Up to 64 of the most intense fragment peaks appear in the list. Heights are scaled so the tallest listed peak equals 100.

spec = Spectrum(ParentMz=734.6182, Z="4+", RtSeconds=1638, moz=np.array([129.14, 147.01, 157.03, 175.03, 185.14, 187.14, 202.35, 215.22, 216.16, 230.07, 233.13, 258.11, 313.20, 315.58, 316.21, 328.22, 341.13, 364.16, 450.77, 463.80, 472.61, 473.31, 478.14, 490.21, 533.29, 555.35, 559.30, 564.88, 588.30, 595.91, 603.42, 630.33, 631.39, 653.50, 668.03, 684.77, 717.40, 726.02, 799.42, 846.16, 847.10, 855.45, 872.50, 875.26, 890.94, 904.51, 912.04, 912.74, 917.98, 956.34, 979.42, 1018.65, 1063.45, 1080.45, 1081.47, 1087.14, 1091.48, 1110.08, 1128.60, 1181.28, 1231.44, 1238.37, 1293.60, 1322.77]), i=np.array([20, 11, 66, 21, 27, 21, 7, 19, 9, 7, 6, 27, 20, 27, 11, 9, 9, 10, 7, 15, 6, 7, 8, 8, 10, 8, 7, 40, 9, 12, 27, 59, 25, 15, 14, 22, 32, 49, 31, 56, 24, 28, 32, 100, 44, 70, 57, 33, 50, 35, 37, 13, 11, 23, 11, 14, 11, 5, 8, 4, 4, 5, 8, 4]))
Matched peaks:
175.03	y1 +R
595.91	y9^2
653.50	y10^2 +D
799.42	y12^2 +YE
533.29	y12^3
904.51	y14^2 +PI
603.42	y14^3
1018.65	y16^2 +ID
1087.14	y17^2 +H
846.16	y20^3 +PEH
875.26	y21^3 +S
917.98	y22^3 +Q
185.14	b2 +AL
313.20	b3 +Q
450.77	b8^2
1128.60	b10 +ID
564.88	b10^2
668.03	b17^3
157.03	a2 or y1-H2O
872.50	b22^3 or a8
Peptide: ALQSPEHHIDPIYEDRVYQKPPM(ox)R, 0.99
Formula: C130H199N37O39S; Calculated monoisotopic mass: 2934.4447 Da; Intensity explained: 44%; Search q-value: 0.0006; From protein: Catenin delta-2 (Ctnnd2, O35927); Neutral mass: 2934.444 Da; Stretches of unproven order: A1-L2, P5-H7, I9-D10, P11-I12, Y13-E14, R16-V17, Y18-M23

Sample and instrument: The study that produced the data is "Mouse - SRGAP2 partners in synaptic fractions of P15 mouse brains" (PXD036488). Taxon: Mus musculus. Experimental condition: strain: Swiss; material: brain synaptic membrane fraction; time: postnatal day 15; extract: co-immunoprecipitation, on-bead tryptic digest. Enzymatic digestion was performed using trypsin. MS/MS on Orbitrap Fusion, fragmentation by HCD. Fragment tolerance: 0.5 m/z.